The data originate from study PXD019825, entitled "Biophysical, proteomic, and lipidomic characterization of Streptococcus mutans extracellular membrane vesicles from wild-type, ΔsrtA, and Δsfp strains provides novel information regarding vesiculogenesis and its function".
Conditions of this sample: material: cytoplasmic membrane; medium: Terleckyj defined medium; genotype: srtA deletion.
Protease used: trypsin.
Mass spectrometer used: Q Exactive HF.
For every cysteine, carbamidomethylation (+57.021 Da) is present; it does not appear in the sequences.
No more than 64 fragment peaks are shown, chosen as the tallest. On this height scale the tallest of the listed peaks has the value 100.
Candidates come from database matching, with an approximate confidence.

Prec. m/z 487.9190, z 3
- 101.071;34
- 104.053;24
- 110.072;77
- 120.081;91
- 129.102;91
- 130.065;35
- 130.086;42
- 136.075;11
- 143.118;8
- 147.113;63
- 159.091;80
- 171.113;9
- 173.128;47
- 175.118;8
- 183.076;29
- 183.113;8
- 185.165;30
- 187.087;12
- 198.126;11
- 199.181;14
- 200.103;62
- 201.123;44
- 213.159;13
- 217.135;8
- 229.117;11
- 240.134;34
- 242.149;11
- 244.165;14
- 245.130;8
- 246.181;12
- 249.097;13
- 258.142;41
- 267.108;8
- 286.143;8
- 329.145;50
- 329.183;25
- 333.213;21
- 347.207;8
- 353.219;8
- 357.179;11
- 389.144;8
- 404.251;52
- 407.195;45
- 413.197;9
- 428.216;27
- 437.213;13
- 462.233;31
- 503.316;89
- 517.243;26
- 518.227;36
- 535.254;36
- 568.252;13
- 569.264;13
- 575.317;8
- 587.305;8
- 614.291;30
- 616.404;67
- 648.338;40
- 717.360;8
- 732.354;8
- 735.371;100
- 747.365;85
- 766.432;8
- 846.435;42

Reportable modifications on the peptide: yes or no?
None.

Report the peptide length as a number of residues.
It contains 12 residues.

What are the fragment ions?
147.11 [y1 +K]; 407.20 [y3 +ME]; 535.25 [y4 +Q]; 648.34 [y5 +L]; 735.37 [y6 +S]; 200.10 [b2 +AQ]; 329.15 [b3 +E]; 428.22 [b4 +V]; 614.29 [b5 +W]; 129.10 [y1-H2O]; 130.09 [y1-NH3]; 258.14 [y2-H2O]; 517.24 [y4-H2O]; 518.23 [y4-NH3]; 717.36 [y6-H2O]; 183.08 [b2-NH3]; 329.18 [internal SLQ]; 357.18 [internal QEV]; 101.07 [Q immonium]; 104.05 [M immonium]; 159.09 [W immonium]

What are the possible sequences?
1. AQEVWLSLQMEK, 0.99

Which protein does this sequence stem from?
Penicillin-binding protein PBP1A (pbp1a, A0AAX1K0V0), residues 178 to 189.

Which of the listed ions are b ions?
b2, b3, b4 and b5.

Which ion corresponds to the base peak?
mz=735.371; ion=y6; description=the last 6 residues (SLQMEK), charge 1+